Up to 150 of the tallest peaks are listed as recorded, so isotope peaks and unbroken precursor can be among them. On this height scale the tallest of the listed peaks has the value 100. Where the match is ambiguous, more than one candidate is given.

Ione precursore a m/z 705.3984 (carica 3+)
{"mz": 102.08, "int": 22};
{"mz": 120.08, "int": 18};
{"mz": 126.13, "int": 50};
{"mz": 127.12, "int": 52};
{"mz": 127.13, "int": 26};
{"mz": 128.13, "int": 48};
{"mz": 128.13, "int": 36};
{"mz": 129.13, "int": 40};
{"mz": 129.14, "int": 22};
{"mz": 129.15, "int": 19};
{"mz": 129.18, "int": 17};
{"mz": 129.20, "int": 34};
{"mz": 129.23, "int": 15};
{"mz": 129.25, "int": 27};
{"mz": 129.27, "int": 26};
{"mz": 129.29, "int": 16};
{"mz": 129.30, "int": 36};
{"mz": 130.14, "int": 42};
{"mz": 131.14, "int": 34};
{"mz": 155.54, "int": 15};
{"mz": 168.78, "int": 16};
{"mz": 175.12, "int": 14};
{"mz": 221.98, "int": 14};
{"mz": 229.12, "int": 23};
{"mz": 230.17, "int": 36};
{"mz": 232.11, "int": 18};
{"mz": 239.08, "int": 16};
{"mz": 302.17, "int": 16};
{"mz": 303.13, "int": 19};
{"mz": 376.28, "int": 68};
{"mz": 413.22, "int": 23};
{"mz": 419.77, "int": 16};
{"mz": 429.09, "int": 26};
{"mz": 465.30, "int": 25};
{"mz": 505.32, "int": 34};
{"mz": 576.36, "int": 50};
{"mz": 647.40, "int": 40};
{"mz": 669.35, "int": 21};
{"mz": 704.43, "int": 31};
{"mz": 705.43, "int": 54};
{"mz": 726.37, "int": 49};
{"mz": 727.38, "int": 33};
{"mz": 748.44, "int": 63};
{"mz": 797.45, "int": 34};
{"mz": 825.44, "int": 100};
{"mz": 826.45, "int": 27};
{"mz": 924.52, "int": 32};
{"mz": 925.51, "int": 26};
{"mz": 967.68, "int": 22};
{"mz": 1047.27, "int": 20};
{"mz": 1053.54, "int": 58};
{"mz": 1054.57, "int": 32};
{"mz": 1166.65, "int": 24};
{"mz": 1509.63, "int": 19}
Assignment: (+229.16)-FYEGVVELSLTAAEK(+229.16)
Confidence: near certain, 99%
Elemental formula: C92[13C]8H158N18[15N]2O29 | Theoretical neutral mass: 2113.1713 Da | Precursor mass error: +1.0 ppm | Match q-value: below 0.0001 | Organism: Rattus norvegicus | Order taken from the database: F1-E3, S9-L10
Peaks accounted for: 376.28 [y1]; 505.32 [y2]; 576.36 [y3]; 647.40 [y4]; 748.44 [y5]; 669.35 [b3]; 726.37 [b4]; 825.44 [b5]; 924.52 [b6]; 1053.54 [b7]; 1166.65 [b8]; 797.45 [a5]; 302.17 [int(SLT)]; 120.08 [imm(F)]; 230.17 [whole tag]; 126.13 [reporter]; 127.12 [reporter]; 127.13 [reporter]; 128.13 [reporter]; 128.13 [reporter]; 129.13 [reporter]; 129.14 [reporter]; 130.14 [reporter]; 131.14 [reporter]; 727.38 [b4 13C]; 826.45 [b5 13C]; 925.51 [b6 13C]

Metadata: Source species: Rattus norvegicus. Experimental condition: strain: INS-1E; material: cell lysate; medium: Krebs-Ringer bicarbonate HEPES buffer; multiplexed conditions: high glucose 16.7 mM and low glucose 2.5 mM at 5, 30 and 60 min. Peptides were generated by digestion with trypsin. MS used: LTQ Orbitrap Elite.